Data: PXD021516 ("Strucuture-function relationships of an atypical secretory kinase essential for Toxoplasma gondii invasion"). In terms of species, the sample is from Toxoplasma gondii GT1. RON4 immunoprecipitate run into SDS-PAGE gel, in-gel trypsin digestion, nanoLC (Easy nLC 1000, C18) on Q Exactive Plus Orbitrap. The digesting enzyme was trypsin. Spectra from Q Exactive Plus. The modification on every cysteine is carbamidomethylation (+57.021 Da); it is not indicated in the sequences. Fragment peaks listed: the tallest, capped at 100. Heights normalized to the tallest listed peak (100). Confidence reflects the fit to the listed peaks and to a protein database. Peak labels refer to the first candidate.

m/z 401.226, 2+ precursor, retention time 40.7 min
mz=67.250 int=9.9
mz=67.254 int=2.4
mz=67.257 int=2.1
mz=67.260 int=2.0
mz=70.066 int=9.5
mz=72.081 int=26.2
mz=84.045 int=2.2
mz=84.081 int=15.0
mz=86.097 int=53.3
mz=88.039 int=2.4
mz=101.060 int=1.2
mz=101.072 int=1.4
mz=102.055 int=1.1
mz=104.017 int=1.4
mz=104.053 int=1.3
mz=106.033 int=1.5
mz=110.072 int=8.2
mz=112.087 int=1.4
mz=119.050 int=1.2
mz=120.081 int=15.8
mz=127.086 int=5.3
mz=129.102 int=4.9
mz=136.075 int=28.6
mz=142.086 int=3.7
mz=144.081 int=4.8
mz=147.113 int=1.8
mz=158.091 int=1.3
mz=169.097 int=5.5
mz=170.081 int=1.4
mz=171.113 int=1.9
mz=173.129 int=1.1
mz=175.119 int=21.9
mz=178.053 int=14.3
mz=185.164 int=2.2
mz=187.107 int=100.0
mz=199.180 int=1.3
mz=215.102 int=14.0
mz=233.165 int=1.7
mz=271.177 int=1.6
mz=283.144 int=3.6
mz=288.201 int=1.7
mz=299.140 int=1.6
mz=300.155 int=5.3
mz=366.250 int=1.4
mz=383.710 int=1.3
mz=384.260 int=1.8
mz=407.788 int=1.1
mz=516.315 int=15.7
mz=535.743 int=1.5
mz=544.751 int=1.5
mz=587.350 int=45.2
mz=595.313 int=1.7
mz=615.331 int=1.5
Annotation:
175.12 y1+ +R
288.20 y2+ +L
516.32 y4+ +DL
587.35 y5+ +A
215.10 b2+ +DV
158.09 y1-NH3+
271.18 y2-NH3+
384.26 y3-NH3+
88.04 a1+
187.11 a2+
171.11 VA internal
300.16 ADL internal
72.08 immonium V
86.10 immonium L/I
112.09 immonium R-NH3
Likeliest peptide: DVADLLR
Probability: 90%
Theoretical neutral mass: 800.4392 Da; Precursor neutral mass: 800.437 Da